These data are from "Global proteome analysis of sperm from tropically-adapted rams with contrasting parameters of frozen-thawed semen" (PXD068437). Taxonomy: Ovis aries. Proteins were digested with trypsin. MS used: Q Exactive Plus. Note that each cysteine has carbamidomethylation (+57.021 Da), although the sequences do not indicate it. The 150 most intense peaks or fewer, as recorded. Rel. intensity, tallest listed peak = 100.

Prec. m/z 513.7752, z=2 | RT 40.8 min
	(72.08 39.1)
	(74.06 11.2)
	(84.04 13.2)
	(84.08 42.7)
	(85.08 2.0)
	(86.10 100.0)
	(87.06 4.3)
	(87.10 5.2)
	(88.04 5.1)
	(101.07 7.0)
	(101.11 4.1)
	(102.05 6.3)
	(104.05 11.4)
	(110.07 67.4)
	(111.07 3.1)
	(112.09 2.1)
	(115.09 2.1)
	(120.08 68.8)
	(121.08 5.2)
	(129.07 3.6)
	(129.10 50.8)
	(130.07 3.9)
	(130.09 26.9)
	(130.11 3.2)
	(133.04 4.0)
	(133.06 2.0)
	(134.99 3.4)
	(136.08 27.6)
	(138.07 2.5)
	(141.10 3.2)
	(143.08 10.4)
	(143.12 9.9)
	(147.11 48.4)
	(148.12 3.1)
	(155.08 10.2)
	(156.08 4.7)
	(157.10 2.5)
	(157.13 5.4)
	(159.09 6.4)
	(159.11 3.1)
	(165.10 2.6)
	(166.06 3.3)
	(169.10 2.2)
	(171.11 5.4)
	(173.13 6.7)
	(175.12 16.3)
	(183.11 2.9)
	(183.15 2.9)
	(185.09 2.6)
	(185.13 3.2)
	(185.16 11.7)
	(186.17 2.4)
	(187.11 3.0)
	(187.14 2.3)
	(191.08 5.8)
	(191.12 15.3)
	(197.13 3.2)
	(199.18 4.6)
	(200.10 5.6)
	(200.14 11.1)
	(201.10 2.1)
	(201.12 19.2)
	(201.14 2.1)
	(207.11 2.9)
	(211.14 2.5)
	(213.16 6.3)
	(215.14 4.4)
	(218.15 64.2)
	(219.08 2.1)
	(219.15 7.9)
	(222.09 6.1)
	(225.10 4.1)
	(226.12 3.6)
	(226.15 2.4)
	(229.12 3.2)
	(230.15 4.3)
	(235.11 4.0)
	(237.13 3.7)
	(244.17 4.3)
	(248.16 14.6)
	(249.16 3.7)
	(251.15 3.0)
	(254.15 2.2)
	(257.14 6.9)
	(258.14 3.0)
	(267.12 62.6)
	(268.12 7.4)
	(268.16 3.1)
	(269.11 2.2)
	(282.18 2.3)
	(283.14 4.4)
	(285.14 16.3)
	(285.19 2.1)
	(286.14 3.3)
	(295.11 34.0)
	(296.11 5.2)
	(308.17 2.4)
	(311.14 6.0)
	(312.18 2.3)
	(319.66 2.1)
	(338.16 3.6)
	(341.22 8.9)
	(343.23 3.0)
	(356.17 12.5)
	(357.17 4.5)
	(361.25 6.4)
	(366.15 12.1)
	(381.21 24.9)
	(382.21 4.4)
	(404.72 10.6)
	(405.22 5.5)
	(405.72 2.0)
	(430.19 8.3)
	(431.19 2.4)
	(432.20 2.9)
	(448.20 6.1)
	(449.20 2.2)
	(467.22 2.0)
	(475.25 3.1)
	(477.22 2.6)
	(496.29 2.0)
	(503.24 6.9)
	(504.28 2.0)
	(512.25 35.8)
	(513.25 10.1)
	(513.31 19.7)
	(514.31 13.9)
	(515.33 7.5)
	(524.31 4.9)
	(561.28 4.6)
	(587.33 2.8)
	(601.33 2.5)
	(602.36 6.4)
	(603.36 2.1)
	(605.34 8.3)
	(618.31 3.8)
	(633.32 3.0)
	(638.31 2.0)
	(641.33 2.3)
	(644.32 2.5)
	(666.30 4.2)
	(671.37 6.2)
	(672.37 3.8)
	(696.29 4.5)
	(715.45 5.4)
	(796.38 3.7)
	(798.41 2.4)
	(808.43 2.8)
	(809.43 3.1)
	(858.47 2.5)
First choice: AFHFYLTK
Estimated confidence: very strong, 99%
Other possibilities: none close
Chemical formula: C52H71N11O11
Intensity explained: 43%
Bonds covered: 6 of 7
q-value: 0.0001
Peak identities:
74.06 imm. T
84.08 imm. K-NH3
85.08 imm. K-NH3 iso1
86.10 imm. L/I
87.10 imm. L/I iso1
101.11 imm. K
110.07 imm. H
111.07 imm. H iso1
120.08 imm. F
121.08 imm. F iso1
129.10 y1-H2O+
130.09 y1-NH3+
130.11 y1-H2O+ iso1
136.08 imm. Y
147.11 y1+
148.12 y1+ iso1
191.12 a2+
230.15 y2-H2O+
248.16 y2+
249.16 y2+ iso1
338.16 b3-H2O+
343.23 y3-H2O+
356.17 b3+
357.17 b3+ iso1
361.25 y3+
404.72 y6++
405.22 y6++ iso1
405.72 y6++ iso2
432.20 internal-FHF
448.20 internal-HFY
475.25 a4+
503.24 b4+
524.31 y4+
561.28 internal-HFYL
638.31 a5+
666.30 b5+
671.37 y5+
672.37 y5+ iso1
808.43 y6+